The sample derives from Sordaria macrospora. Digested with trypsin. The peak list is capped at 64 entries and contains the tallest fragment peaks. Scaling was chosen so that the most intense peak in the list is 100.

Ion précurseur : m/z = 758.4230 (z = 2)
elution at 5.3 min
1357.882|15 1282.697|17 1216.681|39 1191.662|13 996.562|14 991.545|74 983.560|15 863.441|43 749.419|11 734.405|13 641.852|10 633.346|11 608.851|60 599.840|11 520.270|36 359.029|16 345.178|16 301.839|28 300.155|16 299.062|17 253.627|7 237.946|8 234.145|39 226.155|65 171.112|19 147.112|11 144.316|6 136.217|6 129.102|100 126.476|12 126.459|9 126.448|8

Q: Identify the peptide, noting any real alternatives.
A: {"LGEPKKETLSAQSK": "confident"}

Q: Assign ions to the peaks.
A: 129.10 is y(1)-H2O, 147.11 is y(1), 171.11 is b(2), 226.16 is internal PK, 234.15 is y(2), 300.16 is b(3), 345.18 is y(3)-NH3, 520.27 is y(5), 599.84 is y(11)-H2O++, 608.85 is y(11)++, 633.35 is y(6), 641.85 is b(12)++, 734.41 is y(7), 749.42 is p-H2O++, 863.44 is y(8), 991.55 is y(9), 996.56 is b(9), 1216.68 is y(11), 1282.70 is b(12)